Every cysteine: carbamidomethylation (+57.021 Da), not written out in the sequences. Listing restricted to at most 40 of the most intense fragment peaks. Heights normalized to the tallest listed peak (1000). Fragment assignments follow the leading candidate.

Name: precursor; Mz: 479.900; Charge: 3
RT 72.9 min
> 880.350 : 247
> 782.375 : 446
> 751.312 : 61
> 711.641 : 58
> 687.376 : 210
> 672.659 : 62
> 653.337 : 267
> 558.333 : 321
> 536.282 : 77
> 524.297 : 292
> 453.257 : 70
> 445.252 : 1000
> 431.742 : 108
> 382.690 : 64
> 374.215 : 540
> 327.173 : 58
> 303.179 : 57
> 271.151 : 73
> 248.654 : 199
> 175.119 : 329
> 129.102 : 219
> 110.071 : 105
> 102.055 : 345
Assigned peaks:
y1 175.12
y2 303.18
y3 374.22
y4 445.25
y5 558.33
y6 687.38
b2 271.15
b6 751.31
b7 880.35
b4-H3PO4 453.26
b5-H3PO4 524.30
b6-H3PO4 653.34
b6-H3PO4²⁺ 327.17
b7-H3PO4 782.38
immonium E 102.06
Possible peptides:
1. NRLS(ph)AEEIAAQR (0.99)
Theoretical neutral mass: 1436.6773 Da
Matched intensity: 83%
Backbone bonds with an ion: 7 of 11
Measured neutral mass: 1436.678 Da
Order not shown by the fragments: N1-R2, L3-E6

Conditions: Source species: Caenorhabditis elegans. Peptides were generated by digestion with trypsin. Spectra were acquired by HCD fragmentation; the instrument was Q Exactive HF.